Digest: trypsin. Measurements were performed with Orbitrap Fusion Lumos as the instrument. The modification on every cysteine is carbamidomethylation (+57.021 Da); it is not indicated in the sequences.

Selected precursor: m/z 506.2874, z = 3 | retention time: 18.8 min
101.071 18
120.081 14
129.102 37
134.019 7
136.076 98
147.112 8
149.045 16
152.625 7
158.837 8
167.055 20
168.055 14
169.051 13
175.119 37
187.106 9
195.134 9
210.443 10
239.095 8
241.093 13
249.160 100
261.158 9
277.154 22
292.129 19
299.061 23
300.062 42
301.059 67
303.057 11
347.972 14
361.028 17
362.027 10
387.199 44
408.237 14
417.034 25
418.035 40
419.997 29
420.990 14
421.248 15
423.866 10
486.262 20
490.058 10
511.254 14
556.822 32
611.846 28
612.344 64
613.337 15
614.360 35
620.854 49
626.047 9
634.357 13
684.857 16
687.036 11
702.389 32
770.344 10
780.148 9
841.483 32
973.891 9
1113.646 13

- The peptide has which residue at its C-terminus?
  Arginine [R].

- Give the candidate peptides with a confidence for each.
  IYQGTLGAVKVPDR [very strong]

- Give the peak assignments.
  y1 (175.119) | y3 (387.199) | y4 (486.262) | y5 (614.360) | y8 (841.483) | y8^2+ (421.248) | y11^2+ (556.822) | y12^2+ (620.854) | y13^2+ (702.389) | b2 (277.154) | y12-18^2+ (611.846) | y12-17^2+ (612.344) | b11-17 (1113.646) | a2 (249.160) | int(YQ) (292.129) | imm(Q) (101.071) | imm(Y) (136.076)

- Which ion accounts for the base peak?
  At m/z 249.160 the ion is a2, which denotes the first 2 residues (IY), charge 1+, minus CO.

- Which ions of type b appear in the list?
  b2.

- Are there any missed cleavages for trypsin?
  1 found, after K10.

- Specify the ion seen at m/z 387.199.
  m/z 387.199: y3, the last 3 residues (PDR), charge 1+.